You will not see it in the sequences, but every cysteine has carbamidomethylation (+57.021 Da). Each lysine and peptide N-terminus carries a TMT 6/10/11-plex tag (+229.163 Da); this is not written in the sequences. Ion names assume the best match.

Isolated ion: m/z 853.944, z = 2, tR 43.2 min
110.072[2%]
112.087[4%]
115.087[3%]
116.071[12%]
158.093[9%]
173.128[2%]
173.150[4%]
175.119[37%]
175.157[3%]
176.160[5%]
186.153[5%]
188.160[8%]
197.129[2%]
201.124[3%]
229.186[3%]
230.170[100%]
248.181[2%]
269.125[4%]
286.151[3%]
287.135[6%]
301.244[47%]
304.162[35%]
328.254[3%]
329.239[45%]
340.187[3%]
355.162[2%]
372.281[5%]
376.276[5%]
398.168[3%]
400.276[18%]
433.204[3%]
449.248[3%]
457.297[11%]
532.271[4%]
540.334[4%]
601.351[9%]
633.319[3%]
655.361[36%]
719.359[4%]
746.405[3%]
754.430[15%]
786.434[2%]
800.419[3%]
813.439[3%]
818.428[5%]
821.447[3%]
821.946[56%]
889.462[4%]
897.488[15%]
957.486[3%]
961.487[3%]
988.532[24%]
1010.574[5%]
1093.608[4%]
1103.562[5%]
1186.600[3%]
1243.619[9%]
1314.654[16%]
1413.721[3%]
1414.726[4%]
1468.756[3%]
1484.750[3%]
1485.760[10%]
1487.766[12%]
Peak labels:
112.087 → R-NH3 immonium
158.093 → y1-NH3
173.128 → internal TV-CO
175.119 → y1
201.124 → internal TV
230.170 → cleaved tag
286.151 → y2-H2O
287.135 → y2-NH3
301.244 → a1
304.162 → y2
329.239 → b1
372.281 → a2
400.276 → b2
433.204 → y3
457.297 → b3
532.271 → y4
540.334 → b4-CH4SO
633.319 → y5
655.361 → b5-CH4SO
719.359 → b5
746.405 → y6
754.430 → b6-CH4SO
800.419 → b6-H2O
818.428 → b6
821.946 → precursor-CH4SO²⁺
889.462 → y7
897.488 → b7-CH4SO
961.487 → b7
988.532 → y8
1010.574 → b8-CH4SO
1103.562 → y9
1186.600 → y10-CH4SO
1243.619 → y11-CH4SO
1314.654 → y12-CH4SO
Putative peptide: VAGM(+15.99)DVE(+14.02)LTVEER
Match confidence: high, 90%
Chemical formula: C69[13C]4H124N17[15N]O26S | Explained intensity: 81% | Backbone bonds with an ion: 12 of 12 | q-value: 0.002 | Protein: 14-3-3 protein epsilon (Ywhae, P62259) | Location: 30-42 | Precursor neutral mass: 1705.873 Da | Residues whose order the peaks leave open: none

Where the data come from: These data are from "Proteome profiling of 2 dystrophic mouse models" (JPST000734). The sample derives from Mus musculus. Sample details: strain: C57BL/6 background; material: tibialis anterior muscle; health: mixed: healthy and Duchenne muscular dystrophy models; time: 80 weeks of age; multiplexed genotypes: wild type, mdx, mdx52 (3 mice each); fraction: IEF fraction 25. Cleavage enzyme: trypsin. Instrument used: Q Exactive. Fragmentation used: HCD.